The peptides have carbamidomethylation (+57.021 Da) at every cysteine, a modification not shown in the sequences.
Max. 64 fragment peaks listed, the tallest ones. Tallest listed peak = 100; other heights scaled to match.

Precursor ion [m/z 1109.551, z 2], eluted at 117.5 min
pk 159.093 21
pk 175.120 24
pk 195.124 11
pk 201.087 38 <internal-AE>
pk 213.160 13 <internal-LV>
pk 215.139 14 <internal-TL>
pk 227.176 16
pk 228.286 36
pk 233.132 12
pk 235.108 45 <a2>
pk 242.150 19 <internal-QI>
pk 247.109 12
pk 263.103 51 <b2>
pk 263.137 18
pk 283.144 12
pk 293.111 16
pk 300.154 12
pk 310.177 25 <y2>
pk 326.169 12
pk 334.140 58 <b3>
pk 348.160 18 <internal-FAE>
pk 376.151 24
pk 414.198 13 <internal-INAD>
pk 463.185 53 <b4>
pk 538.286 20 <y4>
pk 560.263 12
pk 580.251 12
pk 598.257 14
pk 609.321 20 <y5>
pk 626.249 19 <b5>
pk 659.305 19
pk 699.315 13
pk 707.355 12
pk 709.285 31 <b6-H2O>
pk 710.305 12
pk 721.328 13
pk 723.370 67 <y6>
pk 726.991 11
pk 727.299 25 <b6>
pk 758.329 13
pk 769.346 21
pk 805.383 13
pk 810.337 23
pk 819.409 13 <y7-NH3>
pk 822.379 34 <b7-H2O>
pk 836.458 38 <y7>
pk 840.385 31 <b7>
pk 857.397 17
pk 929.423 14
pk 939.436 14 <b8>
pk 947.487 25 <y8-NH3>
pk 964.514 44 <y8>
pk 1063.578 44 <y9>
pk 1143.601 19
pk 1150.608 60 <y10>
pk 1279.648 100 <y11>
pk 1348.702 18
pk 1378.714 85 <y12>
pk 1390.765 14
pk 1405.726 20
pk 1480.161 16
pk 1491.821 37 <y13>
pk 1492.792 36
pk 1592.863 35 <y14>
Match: DFAEYTLVESVQINADLYK
Match confidence: 0.99
Other contenders: none
Modifications: none
Elemental formula: C101H152N22O34
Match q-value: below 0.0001
Measured neutral mass: 2217.087 Da
Order not shown by the fragments: D1-F2, D16-L17, Y18-K19

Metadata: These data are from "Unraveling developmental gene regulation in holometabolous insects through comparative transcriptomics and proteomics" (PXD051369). The sample under study is from Bombyx mori. Developmental time course of the silkworm Bombyx mori covering egg, larval, pupal and adult stages, profiled by paired proteomics and 3' RNA-seq from the same whole-animal samples. Five pooled replicates per timepoint were measured by label-free single-shot proteomics to characterise stage-specific protein dynamics and compare them with transcripts and with Drosophila melanogaster. Sample details: material: whole animal; time: pupa, day 3 post-pupation; stage: pupa. Proteins were cut into peptides with trypsin. The peptide ions were fragmented by HCD; the mass spectrometer was Orbitrap Exploris 480.